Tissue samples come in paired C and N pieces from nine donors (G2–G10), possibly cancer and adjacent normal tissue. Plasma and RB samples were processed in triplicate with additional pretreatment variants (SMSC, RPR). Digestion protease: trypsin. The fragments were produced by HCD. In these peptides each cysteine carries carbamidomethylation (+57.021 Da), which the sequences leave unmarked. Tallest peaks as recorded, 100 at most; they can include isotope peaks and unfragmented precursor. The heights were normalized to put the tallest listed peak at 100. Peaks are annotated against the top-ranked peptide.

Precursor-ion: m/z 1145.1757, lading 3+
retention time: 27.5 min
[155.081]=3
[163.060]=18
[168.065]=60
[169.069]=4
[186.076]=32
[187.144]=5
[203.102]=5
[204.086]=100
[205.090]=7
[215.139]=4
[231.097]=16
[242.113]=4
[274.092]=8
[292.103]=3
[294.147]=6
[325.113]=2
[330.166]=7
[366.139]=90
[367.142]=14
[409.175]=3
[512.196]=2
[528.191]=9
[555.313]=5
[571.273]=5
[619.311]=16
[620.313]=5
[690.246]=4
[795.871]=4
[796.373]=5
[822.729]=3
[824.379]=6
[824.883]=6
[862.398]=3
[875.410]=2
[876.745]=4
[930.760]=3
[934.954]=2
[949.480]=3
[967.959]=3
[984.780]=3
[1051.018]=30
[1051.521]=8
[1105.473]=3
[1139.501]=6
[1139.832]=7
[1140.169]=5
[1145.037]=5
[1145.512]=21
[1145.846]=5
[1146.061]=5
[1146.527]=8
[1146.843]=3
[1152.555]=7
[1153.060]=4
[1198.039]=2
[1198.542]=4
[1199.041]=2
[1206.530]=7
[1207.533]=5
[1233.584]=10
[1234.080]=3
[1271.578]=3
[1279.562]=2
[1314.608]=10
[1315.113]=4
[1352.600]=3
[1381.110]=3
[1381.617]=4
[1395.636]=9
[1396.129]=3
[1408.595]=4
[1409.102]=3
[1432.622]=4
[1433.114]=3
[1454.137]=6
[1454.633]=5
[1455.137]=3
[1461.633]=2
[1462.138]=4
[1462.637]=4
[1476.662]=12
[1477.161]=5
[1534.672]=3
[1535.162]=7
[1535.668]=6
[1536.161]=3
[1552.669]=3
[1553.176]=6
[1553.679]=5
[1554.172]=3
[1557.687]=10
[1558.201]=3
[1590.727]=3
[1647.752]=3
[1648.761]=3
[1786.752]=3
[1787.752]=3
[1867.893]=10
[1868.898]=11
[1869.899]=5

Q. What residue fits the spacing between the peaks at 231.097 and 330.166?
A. Delta = 99.069; match: valine (V) (residue mass 99.068).

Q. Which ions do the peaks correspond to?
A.
m/z 294.147: y2 +M[+15.9949]K
m/z 409.175: y3 +D
m/z 619.311: y5 +PL
m/z 862.398: y7 +NE
m/z 1206.530: y10 +DTQ
m/z 1590.727: y14
m/z 795.871: y14++
m/z 1647.752: y15 +G
m/z 824.379: y15++
m/z 1552.669: y30++
m/z 231.097: b2 +TE
m/z 330.166: b3 +V
m/z 571.273: b6 +PGS
m/z 796.373: b9 +PAG
m/z 1786.752: b18
m/z 555.313: y5-CH4SO
m/z 1476.662: y13-NH3
m/z 203.102: a2
m/z 1139.501: p-NH3+++
m/z 620.313: y5 iso1
m/z 824.883: y15++ iso1
m/z 1139.832: p-NH3+++ iso1
m/z 1140.169: p-NH3+++ iso2
m/z 1207.533: y10 iso1
m/z 1553.176: y30++ iso1
m/z 1553.679: y30++ iso2
m/z 1554.172: y30++ iso3
m/z 1648.761: y15 iso1
m/z 1787.752: b18 iso1

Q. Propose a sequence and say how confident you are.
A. TEVPGSPAGTEGNCQEATGPSTVDTQNEPLDM[+15.9949]K [99%]

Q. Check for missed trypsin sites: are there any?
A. No missed cleavages.

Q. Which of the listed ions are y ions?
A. y2, y3, y5, y7, y10, y14, y15 and y30.